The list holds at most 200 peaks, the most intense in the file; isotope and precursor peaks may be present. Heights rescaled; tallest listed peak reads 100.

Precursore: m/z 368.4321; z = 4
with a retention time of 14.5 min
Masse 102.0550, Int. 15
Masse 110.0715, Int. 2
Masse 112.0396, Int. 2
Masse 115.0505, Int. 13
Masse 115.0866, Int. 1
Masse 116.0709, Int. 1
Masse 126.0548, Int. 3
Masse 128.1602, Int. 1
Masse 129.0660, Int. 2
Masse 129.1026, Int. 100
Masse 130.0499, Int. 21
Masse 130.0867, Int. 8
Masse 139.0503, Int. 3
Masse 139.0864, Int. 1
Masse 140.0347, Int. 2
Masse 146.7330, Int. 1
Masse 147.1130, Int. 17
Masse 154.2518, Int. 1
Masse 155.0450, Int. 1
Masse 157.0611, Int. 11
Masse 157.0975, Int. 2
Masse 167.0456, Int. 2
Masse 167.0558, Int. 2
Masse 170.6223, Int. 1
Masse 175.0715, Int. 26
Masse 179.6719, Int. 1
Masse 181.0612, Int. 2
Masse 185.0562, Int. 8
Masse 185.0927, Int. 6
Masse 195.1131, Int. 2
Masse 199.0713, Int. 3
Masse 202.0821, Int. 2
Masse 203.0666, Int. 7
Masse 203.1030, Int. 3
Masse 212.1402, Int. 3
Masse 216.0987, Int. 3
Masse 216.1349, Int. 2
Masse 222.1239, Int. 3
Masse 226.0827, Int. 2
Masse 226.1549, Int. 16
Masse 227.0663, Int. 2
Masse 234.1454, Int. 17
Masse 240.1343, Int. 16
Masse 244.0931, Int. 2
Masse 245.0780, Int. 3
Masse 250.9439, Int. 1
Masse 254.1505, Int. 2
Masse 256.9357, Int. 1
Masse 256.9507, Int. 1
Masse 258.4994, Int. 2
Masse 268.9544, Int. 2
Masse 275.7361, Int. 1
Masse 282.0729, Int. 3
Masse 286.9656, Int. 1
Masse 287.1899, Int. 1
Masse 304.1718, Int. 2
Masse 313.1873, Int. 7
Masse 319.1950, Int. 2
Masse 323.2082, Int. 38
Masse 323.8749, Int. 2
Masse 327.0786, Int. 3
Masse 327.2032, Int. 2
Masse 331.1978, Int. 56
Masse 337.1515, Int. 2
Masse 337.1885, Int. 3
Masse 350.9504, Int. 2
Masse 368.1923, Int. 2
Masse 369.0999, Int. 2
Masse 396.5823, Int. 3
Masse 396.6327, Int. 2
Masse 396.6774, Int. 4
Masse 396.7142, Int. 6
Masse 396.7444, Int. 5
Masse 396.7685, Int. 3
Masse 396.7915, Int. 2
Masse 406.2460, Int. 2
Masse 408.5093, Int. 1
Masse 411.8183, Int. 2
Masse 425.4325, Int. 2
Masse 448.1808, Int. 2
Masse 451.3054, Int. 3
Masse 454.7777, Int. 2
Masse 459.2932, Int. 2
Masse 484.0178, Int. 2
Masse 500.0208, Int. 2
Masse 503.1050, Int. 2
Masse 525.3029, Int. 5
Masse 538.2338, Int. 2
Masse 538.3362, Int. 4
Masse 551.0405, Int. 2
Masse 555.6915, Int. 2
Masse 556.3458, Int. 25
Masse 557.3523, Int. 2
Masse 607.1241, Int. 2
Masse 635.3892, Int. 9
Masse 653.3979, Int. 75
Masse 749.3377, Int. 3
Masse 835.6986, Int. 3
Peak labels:
y1 +K	147.11
y2 +S	234.15
y3 +P	331.20
y4 +K	459.29
y5 +P	556.35
y6 +P	653.40
y6^2+	327.20
b2 +DS	203.07
y1-H2O	129.10
y1-NH3	130.09
y2-H2O	216.13
y3-H2O	313.19
y3-H2O^2+	157.10
y5-H2O	538.34
y6-H2O	635.39
b2-H2O	185.06
a2	175.07
internal PS	185.09
internal PP	195.11
internal SN	202.08
internal NE-CO	216.10
internal NE-H2O	226.08
internal KP	226.15
internal ED-H2O	227.07
internal NE	244.09
internal ED	245.08
internal KPP	323.21
internal KPPK	451.31
E immonium	102.06
y5 iso1	557.35
Top hit: DSNEDEKPPKPSK - 99%
Error: -0.3 ppm
Bond coverage: 7 of 12
Protein match: Elongation factor 1-gamma, putative (G4LXB1)
Protein's organism: Schistosoma mansoni
Order taken from the database: D1-S2, N3-K7

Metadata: The sample is from Schistosoma mansoni. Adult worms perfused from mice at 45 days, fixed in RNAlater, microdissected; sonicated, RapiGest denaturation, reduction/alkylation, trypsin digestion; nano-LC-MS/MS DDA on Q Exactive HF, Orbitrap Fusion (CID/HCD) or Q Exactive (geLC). The sample: material: esophageal fragment; time: adult, 45 days after mouse infection. The protease used was trypsin.